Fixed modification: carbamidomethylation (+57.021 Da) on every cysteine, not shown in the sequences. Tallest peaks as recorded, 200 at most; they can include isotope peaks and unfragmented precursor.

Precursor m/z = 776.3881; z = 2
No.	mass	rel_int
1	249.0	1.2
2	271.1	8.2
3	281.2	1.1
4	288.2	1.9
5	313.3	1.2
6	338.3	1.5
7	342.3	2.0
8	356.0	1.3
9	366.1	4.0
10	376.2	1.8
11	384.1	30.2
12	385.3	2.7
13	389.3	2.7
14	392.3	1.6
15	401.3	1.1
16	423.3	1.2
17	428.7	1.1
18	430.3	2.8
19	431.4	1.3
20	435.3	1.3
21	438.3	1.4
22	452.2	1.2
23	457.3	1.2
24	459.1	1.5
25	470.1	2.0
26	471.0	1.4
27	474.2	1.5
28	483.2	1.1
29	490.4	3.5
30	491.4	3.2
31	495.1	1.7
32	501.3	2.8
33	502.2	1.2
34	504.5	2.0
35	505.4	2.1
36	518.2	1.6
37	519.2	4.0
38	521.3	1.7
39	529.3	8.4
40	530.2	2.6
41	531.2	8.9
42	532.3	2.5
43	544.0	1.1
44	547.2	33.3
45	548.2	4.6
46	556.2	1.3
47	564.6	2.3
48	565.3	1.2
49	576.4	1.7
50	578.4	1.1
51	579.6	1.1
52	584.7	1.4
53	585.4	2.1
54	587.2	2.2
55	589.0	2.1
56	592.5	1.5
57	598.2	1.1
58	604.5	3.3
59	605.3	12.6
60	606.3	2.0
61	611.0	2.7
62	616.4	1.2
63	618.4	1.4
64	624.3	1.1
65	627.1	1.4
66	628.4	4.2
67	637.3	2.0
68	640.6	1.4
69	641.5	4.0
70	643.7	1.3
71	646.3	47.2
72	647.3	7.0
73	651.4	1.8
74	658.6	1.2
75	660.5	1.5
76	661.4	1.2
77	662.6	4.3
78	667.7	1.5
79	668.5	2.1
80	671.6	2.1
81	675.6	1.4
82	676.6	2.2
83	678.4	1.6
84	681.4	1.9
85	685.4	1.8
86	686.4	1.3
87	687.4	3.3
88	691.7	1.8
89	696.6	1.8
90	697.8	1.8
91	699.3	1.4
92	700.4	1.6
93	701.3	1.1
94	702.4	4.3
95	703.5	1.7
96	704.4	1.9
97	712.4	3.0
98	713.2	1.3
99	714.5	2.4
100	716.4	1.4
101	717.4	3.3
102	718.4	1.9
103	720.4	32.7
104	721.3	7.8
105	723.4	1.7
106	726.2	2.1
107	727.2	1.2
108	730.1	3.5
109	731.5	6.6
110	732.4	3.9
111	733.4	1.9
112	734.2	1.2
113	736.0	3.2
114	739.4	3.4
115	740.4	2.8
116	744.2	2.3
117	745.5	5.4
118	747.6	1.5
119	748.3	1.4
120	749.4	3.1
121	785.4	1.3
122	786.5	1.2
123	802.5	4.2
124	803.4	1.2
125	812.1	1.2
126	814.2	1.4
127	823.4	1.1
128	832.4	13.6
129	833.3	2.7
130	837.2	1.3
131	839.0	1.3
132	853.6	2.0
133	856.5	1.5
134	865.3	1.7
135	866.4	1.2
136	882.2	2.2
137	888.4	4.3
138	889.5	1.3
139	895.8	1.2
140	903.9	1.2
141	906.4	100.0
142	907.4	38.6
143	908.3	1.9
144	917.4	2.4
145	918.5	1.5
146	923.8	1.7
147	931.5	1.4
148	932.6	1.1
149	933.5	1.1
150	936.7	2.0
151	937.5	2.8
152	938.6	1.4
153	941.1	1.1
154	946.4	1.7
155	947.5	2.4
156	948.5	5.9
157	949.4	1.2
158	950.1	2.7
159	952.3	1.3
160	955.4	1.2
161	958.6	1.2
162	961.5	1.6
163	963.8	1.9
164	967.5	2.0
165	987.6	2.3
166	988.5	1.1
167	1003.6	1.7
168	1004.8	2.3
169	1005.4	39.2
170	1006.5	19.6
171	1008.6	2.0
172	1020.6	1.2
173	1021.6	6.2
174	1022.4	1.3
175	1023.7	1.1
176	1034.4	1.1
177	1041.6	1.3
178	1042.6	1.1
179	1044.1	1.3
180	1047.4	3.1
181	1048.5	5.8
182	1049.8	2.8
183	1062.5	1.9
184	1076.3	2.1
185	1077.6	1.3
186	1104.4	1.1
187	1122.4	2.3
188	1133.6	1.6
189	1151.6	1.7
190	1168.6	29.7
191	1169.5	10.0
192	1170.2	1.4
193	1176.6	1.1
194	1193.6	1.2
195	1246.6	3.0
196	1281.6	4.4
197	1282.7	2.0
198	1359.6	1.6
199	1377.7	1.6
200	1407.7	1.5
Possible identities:
* [+42.0106]-LDIYVWDDTTLR - very likely
Molecular formula: C71H106N16O23
Monoisotopic mass: 1550.7617 Da
Mass error: -0.0 ppm
Backbone bonds with an ion: 8 of 11
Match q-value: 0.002
Protein match: Trans-sialidase (TCDM_03085, V5DL56)
Protein positions: 101-112
Precursor neutral mass: 1550.762 Da
Fragment ions: [(389.3, "y3"), (490.4, "y4"), (605.3, "y5"), (720.4, "y6"), (906.4, "y7"), (1005.4, "y8"), (1168.6, "y9"), (1281.6, "y10"), (271.1, "b2"), (384.1, "b3"), (547.2, "b4"), (646.3, "b5"), (832.4, "b6"), (947.5, "b7"), (587.2, "y5-H2O"), (702.4, "y6-H2O"), (888.4, "y7-H2O"), (366.1, "b3-H2O"), (529.3, "b4-H2O"), (628.4, "b5-H2O"), (1246.6, "b10-H2O"), (519.2, "a4"), (385.3, "b3 iso1"), (530.2, "b4-H2O iso1"), (548.2, "b4 iso1"), (606.3, "y5 iso1"), (647.3, "b5 iso1"), (703.5, "y6-H2O iso1"), (721.3, "y6 iso1"), (833.3, "b6 iso1"), (889.5, "y7-H2O iso1"), (907.4, "y7 iso1"), (1006.5, "y8 iso1"), (1169.5, "y9 iso1"), (1282.7, "y10 iso1")]

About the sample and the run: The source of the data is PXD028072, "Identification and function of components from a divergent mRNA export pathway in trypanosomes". Derived from Trypanosoma cruzi Dm28c. Proteolysis was carried out with trypsin. Acquired on LTQ Orbitrap XL ETD. Fragment m/z values are accurate only to about 0.5.